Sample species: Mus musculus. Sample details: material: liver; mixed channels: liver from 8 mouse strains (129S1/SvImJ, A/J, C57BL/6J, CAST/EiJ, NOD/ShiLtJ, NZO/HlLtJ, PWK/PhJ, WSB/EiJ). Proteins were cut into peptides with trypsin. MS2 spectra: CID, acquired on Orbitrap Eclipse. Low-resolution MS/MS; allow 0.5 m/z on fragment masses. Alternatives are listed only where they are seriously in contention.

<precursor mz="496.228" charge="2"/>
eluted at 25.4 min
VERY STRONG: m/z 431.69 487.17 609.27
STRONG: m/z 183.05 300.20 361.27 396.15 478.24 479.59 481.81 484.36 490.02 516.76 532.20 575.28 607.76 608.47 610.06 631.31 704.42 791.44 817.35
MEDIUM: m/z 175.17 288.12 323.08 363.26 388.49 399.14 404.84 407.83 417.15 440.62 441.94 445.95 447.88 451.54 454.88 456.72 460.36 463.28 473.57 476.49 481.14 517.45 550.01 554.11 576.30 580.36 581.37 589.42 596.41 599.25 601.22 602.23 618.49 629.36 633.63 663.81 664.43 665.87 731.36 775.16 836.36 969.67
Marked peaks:
175.17  y1
183.05  b2-H2O
288.12  b3
361.27  y2
396.15  y6++
399.14  b4-H2O
417.15  b4
431.69  y7++
460.36  y3
487.17  parent-H2O++
532.20  b5
575.28  y4
576.30  y4 isotope
631.31  b6
704.42  y5
791.44  y6
817.35  b7
Peptide call: (+42.01)-SASEDVWR
Estimated confidence: 0.99
PTMs: acetylation on the N-terminus | Calculated monoisotopic mass: 990.4407 Da | Explained intensity: 44% | Backbone bonds with an ion: 7 of 7 | Taxon: Mus musculus | Precursor neutral mass: 990.441 Da | Order not shown by the fragments: none